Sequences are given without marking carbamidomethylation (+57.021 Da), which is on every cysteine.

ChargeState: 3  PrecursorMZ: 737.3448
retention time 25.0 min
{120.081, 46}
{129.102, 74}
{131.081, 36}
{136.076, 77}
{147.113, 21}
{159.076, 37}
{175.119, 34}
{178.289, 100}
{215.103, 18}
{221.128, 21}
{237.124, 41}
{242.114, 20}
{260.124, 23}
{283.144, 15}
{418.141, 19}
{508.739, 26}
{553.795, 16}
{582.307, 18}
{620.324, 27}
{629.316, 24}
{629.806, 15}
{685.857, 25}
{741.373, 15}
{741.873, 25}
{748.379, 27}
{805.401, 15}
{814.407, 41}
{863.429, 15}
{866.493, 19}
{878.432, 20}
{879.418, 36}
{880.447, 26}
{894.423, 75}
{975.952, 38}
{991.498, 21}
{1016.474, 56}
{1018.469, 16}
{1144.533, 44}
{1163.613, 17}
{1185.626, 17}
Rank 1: SATYCEQLLQHMQTMAAAR [0.99]
Calculated monoisotopic mass: 2209.0078 Da
Precursor error: +2.1 ppm
Bond coverage: 12 of 18
Precursor neutral mass: 2209.013 Da
Order not shown by the fragments: S1-A2, E6-Q7, T14-A18
Marked peaks: 131.08 a2 | 136.08 Imm-Y | 159.08 b2 | 175.12 y1 | 242.11 b3-H2O | 260.12 b3 | 418.14 int(CEQ) | 508.74 y9^2 | 620.32 y6 | 629.32 y11^2 | 685.86 y12^2 | 741.37 y13-NH3^2 | 741.87 y13-NH3^2 13C | 748.38 y7 | 805.40 y14-H2O^2 | 814.41 y14^2 | 879.42 y8 | 894.42 y15^2 | 975.95 y16^2 | 1016.47 y9 | 1018.47 b18^2 | 1144.53 y10

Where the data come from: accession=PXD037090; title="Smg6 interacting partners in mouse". Organism(s): Mus musculus. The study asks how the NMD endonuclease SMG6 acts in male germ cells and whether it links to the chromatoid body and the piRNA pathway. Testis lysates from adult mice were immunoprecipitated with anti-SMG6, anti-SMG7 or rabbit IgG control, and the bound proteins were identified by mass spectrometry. Recorded for this sample: material: chromatoid body from testis; genotype: Smg6 germ-cell conditional knockout (Ngn3-Cre); extract: DDX4 immunoprecipitation (chromatoid body isolation). enzyme=trypsin. Spectra were recorded on LTQ Orbitrap Elite using HCD fragmentation.